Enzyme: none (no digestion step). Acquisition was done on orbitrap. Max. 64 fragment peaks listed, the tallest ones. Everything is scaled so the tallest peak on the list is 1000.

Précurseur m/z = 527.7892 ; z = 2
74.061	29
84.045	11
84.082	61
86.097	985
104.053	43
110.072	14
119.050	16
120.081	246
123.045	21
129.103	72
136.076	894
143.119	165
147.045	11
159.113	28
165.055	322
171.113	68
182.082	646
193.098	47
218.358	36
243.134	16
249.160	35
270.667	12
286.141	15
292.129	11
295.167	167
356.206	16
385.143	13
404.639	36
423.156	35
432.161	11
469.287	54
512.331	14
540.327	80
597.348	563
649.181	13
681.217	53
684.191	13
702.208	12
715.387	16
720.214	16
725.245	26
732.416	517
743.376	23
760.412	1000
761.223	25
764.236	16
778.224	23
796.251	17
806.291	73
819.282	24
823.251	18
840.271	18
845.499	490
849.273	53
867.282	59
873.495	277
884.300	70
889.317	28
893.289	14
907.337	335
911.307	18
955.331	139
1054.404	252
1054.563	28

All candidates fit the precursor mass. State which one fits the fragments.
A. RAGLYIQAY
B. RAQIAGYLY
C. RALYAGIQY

Answer: B (RAQIAGYLY). Totals of matched b and y ions: 2 for A, 9 for B and 2 for C.

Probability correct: 99%
Peak assignments: [(84.045, "imm(Q-NH3)"), (86.097, "imm(L/I)"), (136.076, "imm(Y)"), (182.082, "y1"), (270.667, "b5^2"), (292.129, "internal AGY"), (295.167, "y2"), (356.206, "b3"), (469.287, "b4"), (512.331, "a5"), (540.327, "b5"), (597.348, "b6"), (732.416, "a7"), (760.412, "b7"), (845.499, "a8"), (873.495, "b8"), (1054.563, "precursor")]